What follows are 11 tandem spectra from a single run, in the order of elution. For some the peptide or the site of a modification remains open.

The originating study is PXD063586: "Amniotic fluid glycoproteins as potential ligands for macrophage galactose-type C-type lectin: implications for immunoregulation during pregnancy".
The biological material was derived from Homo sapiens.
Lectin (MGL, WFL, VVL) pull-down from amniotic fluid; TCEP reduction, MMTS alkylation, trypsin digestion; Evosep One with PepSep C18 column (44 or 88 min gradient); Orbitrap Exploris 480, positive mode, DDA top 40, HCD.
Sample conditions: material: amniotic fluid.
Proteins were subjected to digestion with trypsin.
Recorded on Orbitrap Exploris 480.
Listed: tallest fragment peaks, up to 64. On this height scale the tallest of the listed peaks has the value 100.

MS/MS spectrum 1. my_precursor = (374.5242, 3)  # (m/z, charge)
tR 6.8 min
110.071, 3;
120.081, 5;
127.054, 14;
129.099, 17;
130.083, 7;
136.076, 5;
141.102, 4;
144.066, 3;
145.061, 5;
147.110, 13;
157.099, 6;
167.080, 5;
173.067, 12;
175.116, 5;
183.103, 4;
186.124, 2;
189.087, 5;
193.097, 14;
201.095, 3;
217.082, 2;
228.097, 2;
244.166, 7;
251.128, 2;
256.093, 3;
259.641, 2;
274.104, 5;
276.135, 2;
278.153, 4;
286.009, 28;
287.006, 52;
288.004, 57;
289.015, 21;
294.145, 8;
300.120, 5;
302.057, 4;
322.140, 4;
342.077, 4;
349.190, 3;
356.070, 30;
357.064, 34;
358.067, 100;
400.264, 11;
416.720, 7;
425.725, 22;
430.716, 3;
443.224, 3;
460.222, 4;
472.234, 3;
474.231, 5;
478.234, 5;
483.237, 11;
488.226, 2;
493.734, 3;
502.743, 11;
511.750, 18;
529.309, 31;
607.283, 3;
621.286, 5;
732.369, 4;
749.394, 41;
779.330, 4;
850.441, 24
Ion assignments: y1 +K = 147.110, y2 +P = 244.166, y3 +R = 400.264, y5 +YE[+57.0215] = 749.394, y6 +T = 850.441, y6++ = 425.725, y7++ +D = 483.237, y8++ +G = 511.750, b2 +VG = 157.099, b8++ = 488.226, y5-NH3 = 732.369, y6-H2O++ = 416.720, y7-H2O++ = 474.231, y8-H2O++ = 502.743, internal-GDT-H2O = 256.093, internal-GDT = 274.104, internal-TYE[+57.0215]R = 607.283, imm Y = 136.076
Likeliest peptide: VGDTYE[+57.0215]RPK (0.35)

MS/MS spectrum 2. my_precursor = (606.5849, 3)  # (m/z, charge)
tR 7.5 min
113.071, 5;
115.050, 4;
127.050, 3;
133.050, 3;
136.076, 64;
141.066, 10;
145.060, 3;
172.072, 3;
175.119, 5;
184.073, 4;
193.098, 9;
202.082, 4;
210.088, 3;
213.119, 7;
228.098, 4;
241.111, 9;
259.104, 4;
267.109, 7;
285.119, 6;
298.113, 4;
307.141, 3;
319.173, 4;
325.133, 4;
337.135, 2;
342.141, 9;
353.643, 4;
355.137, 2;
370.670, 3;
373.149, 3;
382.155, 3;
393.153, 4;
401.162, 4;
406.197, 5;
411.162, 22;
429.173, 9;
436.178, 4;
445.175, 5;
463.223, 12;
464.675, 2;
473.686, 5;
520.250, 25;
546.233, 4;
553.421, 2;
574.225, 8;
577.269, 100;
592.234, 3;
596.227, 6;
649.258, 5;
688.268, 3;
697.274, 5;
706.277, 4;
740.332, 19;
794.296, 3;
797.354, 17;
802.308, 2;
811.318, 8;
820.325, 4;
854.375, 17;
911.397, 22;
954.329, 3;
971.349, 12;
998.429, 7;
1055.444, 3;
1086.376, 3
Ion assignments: y1 +R = 175.119, y3 +GS = 319.173, y5 +GS = 463.223, y6 +G = 520.250, y7 +G = 577.269, y8 +Y = 740.332, y8++ = 370.670, y9 +G = 797.354, y10 +G = 854.375, y11 +G = 911.397, y12 +S = 998.429, y13 +G = 1055.444, b2 +[+26.0157]-GG = 141.066, b3 +S = 228.098, b4 +G = 285.119, b5 +G = 342.141, b6 +S = 429.173, b7 +Y = 592.234, b8 +G = 649.258, b9 +G = 706.277, b11 +GG = 820.325, b3-H2O = 210.088, b4-H2O = 267.109, b6-H2O = 411.162, b7-H2O = 574.225, b9-H2O = 688.268, b11-H2O = 802.308, a2 = 113.071, internal-GG = 115.050, internal-GS-H2O = 127.050, internal-GS = 145.060, internal-GGG = 172.072, internal-GSG-H2O = 184.073, internal-GSG = 202.082, internal-GSGG = 259.104, imm Y = 136.076
Likeliest peptide: [+26.0157]-GGSGGSYGGGGSGGGYGGGSGSR (0.85)
Order not fixed by the main ion series: G1-G2, G19-S20, G21-S22

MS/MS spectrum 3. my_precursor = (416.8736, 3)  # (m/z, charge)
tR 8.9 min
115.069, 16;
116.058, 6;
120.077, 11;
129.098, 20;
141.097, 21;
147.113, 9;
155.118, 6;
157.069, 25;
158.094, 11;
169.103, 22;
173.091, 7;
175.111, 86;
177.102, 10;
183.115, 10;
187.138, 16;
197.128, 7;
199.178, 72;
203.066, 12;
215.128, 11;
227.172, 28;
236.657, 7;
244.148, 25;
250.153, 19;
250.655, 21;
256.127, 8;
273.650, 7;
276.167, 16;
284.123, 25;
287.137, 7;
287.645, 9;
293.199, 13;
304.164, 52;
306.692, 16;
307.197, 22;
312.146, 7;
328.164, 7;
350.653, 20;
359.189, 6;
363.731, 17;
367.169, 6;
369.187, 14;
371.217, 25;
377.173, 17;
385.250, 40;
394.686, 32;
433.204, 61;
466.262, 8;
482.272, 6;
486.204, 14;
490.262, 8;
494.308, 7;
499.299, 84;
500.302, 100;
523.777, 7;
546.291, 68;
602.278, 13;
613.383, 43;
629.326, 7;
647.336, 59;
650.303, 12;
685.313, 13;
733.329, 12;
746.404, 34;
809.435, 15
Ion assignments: y2 +ER = 304.164, y3 +E = 433.204, y4 +L = 546.291, y4++ = 273.650, y5 +T = 647.336, y6 +V = 746.404, y7++ +K[+57.0215] = 466.262, y8++ +D = 523.777, b2 +SD = 203.066, b5 +DK[+57.0215]V = 602.278, y1-NH3 = 158.094, y2-NH3 = 287.137, y5-H2O = 629.326, b6-H2O = 685.313
Likeliest peptide: SDDK[+57.0215]VTLEER (0.70)

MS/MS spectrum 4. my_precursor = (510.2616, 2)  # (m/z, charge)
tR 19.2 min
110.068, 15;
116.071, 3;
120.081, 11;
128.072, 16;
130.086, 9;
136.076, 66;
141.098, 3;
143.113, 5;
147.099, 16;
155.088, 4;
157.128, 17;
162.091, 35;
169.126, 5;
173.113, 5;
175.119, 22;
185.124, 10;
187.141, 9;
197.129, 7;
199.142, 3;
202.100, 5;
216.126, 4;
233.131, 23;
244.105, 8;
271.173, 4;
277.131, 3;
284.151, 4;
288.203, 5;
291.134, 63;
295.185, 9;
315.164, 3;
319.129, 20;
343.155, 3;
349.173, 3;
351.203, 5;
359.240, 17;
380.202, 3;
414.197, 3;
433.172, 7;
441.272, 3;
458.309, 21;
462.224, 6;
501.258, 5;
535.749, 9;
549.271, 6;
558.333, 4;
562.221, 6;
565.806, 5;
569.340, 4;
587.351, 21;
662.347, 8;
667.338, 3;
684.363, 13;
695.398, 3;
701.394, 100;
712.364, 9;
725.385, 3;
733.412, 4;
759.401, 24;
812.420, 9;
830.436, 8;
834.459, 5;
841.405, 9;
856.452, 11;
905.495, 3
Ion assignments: y1 +R = 175.119, y2 +L = 288.203, y3 +A = 359.240, y4 +V = 458.309, y5 +E = 587.351, y6 +N = 701.394, y6++ = 351.203, y7 +E = 830.436, b2 +[+26.0157]-YE = 319.129, b3 +N = 433.172, y5-H2O = 569.340, y6-NH3 = 684.363, y7-H2O = 812.420, a1 = 162.091, a2 = 291.134, prec-H2O++ = 501.258, internal-NEVA = 414.197, imm Y = 136.076
Likeliest peptide: [+26.0157]-YENEVALR (0.85)
Order not fixed by the main ion series: none

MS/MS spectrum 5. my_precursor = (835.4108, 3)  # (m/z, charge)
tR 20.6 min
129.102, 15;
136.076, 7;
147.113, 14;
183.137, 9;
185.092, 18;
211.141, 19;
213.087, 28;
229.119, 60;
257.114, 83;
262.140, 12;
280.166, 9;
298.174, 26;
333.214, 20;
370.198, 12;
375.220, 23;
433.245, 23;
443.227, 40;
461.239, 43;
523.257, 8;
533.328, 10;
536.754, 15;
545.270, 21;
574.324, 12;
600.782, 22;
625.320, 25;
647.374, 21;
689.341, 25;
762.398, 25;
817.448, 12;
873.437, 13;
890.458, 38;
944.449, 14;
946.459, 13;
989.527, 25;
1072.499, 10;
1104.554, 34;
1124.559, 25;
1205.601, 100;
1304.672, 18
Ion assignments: y1 +K = 147.113, y3 +SV = 333.214, y5 +SI = 533.328, y6 +N = 647.374, y7 +D = 762.398, y8 +Q = 890.458, y9 +V = 989.527, y10 +D = 1104.554, y11 +T = 1205.601, y12 +V = 1304.672, y17++ = 946.459, y20++ +IDK = 1124.559, b2 +[+26.0157]-TE = 257.114, b3 +I = 370.198, b9 = 1072.499, b9++ = 536.754, b10++ +Q = 600.782, y1-H2O = 129.102, y8-NH3 = 873.437, a2 = 229.119, internal-PS = 185.092
Likeliest peptide: [+26.0157]-TEIDKPSQM[+15.9949]QVTDVQDNSISVK (0.65)

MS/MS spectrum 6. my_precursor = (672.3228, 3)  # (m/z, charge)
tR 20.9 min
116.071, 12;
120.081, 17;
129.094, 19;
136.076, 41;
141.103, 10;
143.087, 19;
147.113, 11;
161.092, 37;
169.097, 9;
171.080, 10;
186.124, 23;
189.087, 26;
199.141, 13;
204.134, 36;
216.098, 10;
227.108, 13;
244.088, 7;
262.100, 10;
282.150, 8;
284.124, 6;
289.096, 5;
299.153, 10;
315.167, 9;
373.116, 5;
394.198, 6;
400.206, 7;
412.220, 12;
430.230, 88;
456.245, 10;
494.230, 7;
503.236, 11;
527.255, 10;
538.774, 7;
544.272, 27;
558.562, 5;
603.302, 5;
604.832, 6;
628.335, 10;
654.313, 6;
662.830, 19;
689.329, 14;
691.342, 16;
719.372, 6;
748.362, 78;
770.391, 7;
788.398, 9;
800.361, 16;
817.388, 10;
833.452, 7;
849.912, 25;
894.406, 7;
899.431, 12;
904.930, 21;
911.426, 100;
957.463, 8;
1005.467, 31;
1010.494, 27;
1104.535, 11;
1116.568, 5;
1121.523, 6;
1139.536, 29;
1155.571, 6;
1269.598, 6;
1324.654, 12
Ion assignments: y1 +K = 147.113, y2 +G = 204.134, y4 +PE = 430.230, y5 +N = 544.272, y6 +F = 691.342, y7 +G = 748.362, y8 +Y = 911.426, y9 +V = 1010.494, y10 +E = 1139.536, y11 +K[+57.0215] = 1324.654, y11++ = 662.830, y12++ +L = 719.372, y14++ +C[+57.0215]T = 849.912, y16++ +SQ = 957.463, b2 +TS = 189.087, b8 = 1005.467, b8++ = 503.236, b9 +V = 1104.535, y2-H2O = 186.124, y3-H2O = 315.167, y4-H2O = 412.220, y8-NH3 = 894.406, y10-H2O = 1121.523, y15-H2O++ = 904.930, b8-H2O++ = 494.230, a2 = 161.092, internal-SQ = 216.098, internal-PEG = 284.124, internal-QC[+57.0215] = 289.096, imm F = 120.081, imm Y = 136.076
Likeliest peptide: TSQC[+57.0215]TLK[+57.0215]EVYGFNPEGK (0.90)
Order not fixed by the main ion series: C4-T5, P14-E15

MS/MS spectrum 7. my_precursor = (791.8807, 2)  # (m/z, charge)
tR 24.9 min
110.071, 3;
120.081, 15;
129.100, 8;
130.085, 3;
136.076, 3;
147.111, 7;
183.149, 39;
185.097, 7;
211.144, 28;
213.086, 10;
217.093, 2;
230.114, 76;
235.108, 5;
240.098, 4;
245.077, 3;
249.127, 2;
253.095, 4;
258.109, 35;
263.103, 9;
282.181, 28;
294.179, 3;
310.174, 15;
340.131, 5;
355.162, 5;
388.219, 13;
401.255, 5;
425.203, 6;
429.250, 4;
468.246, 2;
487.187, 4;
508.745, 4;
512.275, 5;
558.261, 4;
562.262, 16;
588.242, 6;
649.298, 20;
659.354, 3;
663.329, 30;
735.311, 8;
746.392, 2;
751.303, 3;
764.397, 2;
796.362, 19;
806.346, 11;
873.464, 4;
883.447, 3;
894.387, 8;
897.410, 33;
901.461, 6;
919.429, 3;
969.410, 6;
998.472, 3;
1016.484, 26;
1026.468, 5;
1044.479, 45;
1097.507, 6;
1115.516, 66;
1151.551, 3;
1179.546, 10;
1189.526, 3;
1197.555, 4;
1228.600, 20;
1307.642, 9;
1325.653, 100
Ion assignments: y1 +K = 147.111, y2 +Y = 310.174, y3 +D = 425.203, y4 +H = 562.262, y5 +S = 649.298, y6 +F = 796.362, y7 +T = 897.410, y8 +F = 1044.479, y9 +A = 1115.516, y9++ = 558.261, y10 +L = 1228.600, y11 +P = 1325.653, y11++ = 663.329, b2 +AE[+57.0215] = 258.109, b3 +P = 355.162, b4 +L = 468.246, y1-NH3 = 130.085, y8-H2O = 1026.468, y9-H2O = 1097.507, y11-H2O = 1307.642, b2-H2O = 240.098, a2 = 230.114, internal-PL-CO = 183.149, internal-PL = 211.144, internal-FS = 235.108, internal-HD = 253.095, internal-PLA = 282.181, internal-PLAF = 429.250, imm H = 110.071, imm F = 120.081, imm Y = 136.076
Likeliest peptide: AE[+57.0215]PLAFTFSHDYK (0.45); alternatively [+57.0215]-AEPLAFTFSHDYK (0.20)
Positional isomers that this scan does not fully resolve.

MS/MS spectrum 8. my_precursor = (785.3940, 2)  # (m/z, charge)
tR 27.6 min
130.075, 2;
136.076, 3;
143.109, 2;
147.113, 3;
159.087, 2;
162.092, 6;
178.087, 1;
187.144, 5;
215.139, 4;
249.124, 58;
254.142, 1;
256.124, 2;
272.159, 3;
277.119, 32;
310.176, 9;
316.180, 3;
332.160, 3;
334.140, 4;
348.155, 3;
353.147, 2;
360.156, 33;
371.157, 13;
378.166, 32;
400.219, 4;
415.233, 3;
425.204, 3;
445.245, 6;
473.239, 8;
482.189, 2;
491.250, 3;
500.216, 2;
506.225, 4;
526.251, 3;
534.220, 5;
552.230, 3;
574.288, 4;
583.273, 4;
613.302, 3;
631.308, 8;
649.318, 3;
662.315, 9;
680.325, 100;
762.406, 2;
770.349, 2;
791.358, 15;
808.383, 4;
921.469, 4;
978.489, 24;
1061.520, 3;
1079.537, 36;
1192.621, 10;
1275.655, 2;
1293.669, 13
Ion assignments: y1 +K = 147.113, y2 +Y = 310.176, y3 +D = 425.204, y4 +T = 526.251, y5 +G = 583.273, y6 +P = 680.325, y7 +Q = 808.383, y8 +L = 921.469, y9 +G = 978.489, y10 +T = 1079.537, y11 +I = 1192.621, y12 +T = 1293.669, b2 +[+26.0157]-SY = 277.119, b3 +T = 378.166, b4 +I = 491.250, b6 +TG = 649.318, b7 +L = 762.406, y6-H2O = 662.315, y7-NH3 = 791.358, y10-H2O = 1061.520, y12-H2O = 1275.655, b3-H2O = 360.156, b4-H2O = 473.239, b5-H2O = 574.288, b6-H2O = 631.308, a2 = 249.124, internal-TI-CO = 187.144, internal-TI = 215.139, internal-ITG = 272.159, internal-PGTD = 371.157, internal-TGLQ = 400.219, internal-PGTDY = 534.220, imm Y = 136.076
Likeliest peptide: [+26.0157]-SYTITGLQPGTDYK (0.70)

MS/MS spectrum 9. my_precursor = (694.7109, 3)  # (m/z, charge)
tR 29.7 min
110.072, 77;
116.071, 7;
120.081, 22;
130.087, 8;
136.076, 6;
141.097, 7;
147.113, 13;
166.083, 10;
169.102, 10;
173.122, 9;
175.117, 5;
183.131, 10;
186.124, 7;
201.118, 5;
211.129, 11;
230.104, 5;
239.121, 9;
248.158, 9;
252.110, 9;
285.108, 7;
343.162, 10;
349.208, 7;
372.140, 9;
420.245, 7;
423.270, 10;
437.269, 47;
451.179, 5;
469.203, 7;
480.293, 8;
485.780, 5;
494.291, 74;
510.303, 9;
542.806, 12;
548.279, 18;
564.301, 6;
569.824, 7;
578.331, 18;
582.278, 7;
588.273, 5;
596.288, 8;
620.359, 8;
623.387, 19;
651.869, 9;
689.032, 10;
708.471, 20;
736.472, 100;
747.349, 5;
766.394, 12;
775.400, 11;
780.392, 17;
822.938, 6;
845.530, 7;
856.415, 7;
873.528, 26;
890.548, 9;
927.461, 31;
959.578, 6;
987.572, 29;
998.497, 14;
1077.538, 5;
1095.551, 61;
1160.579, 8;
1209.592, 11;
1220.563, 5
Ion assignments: y1 +K = 147.113, y2 +T = 248.158, y3 +T = 349.208, y4 +A = 420.245, y6 +SL = 620.359, y7 +C[+57.0215] = 780.392, y8 +F = 927.461, y9 +A = 998.497, y10 +P = 1095.551, y10++ = 548.279, y11 +N = 1209.592, b4 = 510.303, b5 +L = 623.387, b6 +L = 736.472, b7 +H = 873.528, b7++ = 437.269, b8 +N = 987.572, b8++ = 494.291, b10++ +PA = 578.331, b11++ +F = 651.869, b13++ +C[+57.0215]S = 775.400, y1-NH3 = 130.087, y2-NH3++ = 116.071, y10-H2O = 1077.538, b8-NH3++ = 485.780, b10-NH3++ = 569.824, b13-H2O++ = 766.394, b14-H2O++ = 822.938, a7 = 845.530, a8 = 959.578, prec-NH3+++ = 689.032, internal-HN = 252.110, imm H = 110.072, imm F = 120.081
Likeliest peptide: [+26.0157]-VRVELLHNPAFC[+57.0215]SLATTK (0.65)

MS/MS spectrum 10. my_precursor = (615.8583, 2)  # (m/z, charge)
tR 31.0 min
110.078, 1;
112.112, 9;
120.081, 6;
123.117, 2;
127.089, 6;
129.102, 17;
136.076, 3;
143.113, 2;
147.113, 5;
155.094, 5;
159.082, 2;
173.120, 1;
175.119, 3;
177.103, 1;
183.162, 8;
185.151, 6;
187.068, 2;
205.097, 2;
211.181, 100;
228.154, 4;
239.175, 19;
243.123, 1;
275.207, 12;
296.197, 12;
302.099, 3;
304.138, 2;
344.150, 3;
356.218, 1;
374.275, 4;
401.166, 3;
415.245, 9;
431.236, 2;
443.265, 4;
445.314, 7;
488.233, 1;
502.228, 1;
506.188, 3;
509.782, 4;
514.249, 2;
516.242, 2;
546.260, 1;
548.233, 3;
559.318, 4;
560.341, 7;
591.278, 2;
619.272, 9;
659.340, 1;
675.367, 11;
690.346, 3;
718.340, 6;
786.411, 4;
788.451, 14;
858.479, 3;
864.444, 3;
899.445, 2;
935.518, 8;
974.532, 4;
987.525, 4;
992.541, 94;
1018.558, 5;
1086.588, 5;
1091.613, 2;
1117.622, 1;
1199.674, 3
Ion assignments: y1 +K = 147.113, y2 +K = 275.207, y3 +V = 374.275, y4 +A = 445.314, y5 +D = 560.341, y6 +D = 675.367, y7 +I = 788.451, y8 +F = 935.518, y9 +G = 992.541, y10 +V = 1091.613, b2 +[+26.0157]-LV = 239.175, b3 +G = 296.197, b4 +F = 443.265, b7 +IDD = 786.411, y1-H2O = 129.102, y9-H2O = 974.532, a1 = 112.112, a2 = 211.181, internal-GF-CO = 177.103, internal-GF = 205.097, internal-DDA = 302.099, internal-DDAV = 401.166, imm F = 120.081
Likeliest peptide: [+26.0157]-LVGFIDDAVKK (0.40)

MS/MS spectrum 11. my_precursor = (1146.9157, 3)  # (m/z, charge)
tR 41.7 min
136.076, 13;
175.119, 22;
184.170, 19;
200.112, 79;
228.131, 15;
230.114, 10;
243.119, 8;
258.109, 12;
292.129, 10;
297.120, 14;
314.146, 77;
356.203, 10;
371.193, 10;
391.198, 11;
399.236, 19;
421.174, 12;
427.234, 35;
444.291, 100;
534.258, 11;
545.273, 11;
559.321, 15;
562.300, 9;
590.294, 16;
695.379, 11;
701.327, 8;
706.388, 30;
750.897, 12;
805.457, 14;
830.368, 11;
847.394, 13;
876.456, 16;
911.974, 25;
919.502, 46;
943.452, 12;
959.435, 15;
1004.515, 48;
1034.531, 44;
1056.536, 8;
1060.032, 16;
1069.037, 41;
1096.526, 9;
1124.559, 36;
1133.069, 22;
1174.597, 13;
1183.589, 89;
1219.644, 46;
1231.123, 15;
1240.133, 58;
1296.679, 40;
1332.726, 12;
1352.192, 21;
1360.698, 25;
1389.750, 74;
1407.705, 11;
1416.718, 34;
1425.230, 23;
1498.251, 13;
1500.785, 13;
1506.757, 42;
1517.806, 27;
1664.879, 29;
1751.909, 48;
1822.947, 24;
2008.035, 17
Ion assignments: y1 +R = 175.119, y4 +GLV = 444.291, y5 +D = 559.321, y6 +F = 706.388, y7 +V = 805.457, y8 +N = 919.502, y9 +D = 1034.531, y10 +K[+57.0215] = 1219.644, y11 +L = 1332.726, y12 +G = 1389.750, y12++ = 695.379, y13 +Q = 1517.806, y14 +F = 1664.879, y15 +S = 1751.909, y15++ = 876.456, y16 +A = 1822.947, y16++ = 911.974, y18 +GQ = 2008.035, y18++ = 1004.515, y19++ +E = 1069.037, y20++ +Q = 1133.069, y21++ +T = 1183.589, y22++ +L = 1240.133, y23++ +L = 1296.679, y25++ +QE = 1425.230, y26++ +Y = 1506.757, b3 +AQN = 314.146, b4 +L = 427.234, b5 +Y = 590.294, b7 +QE = 847.394, y13-NH3 = 1500.785, y13-NH3++ = 750.897, y19-H2O++ = 1060.032, y20-NH3++ = 1124.559, y22-H2O++ = 1231.123, y24-H2O++ = 1352.192, y25-NH3++ = 1416.718, b3-NH3 = 297.120, b6-NH3 = 701.327, b7-NH3 = 830.368, b8-NH3 = 943.452, b9-NH3 = 1056.536, a4 = 399.236, a5 = 562.300, internal-TQ = 230.114, internal-QE = 258.109, internal-YQ = 292.129, internal-QEL = 371.193, internal-NLY = 391.198, internal-YQE = 421.174, internal-LYQE = 534.258, imm Y = 136.076
Likeliest peptide: AQNLYQELLTQEGQASFQGLK[+57.0215]DNVFDGLVR (0.75)